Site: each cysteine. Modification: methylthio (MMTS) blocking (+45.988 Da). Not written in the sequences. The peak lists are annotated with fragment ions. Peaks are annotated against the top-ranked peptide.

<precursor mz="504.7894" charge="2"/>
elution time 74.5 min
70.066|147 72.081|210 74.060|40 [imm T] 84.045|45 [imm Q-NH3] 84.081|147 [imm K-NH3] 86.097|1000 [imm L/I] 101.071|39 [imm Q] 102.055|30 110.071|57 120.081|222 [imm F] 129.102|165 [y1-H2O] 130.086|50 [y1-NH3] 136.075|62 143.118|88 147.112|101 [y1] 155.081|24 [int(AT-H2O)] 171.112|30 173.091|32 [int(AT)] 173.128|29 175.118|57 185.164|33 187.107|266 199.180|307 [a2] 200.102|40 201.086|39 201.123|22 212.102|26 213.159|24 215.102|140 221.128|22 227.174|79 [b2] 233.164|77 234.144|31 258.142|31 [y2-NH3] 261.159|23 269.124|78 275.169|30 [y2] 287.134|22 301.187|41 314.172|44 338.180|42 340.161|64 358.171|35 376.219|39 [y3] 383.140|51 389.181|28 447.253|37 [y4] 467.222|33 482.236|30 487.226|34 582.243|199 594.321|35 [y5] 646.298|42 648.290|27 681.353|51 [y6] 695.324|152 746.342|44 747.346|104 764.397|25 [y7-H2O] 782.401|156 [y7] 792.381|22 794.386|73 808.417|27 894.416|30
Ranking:
  LLTSFATQK	0.99
Modifications: none | Elemental formula: C46H77N11O14 | Calculated mass: 1007.5651 Da | Intensity explained: 50% | Backbone bonds with an ion: 7 of 8 | Protein: GLC7-interacting protein 3 (GIP3, Q03016) | Position in protein: 645-653 | Order not fixed by the main ion series: none

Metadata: The sample originates from Saccharomyces cerevisiae. Conditions of this sample: material: whole cell lysate, affinity pulldown eluate; medium: YPD; time: mid-exponential phase. Digestion was done with trypsin. The data come from Q Exactive.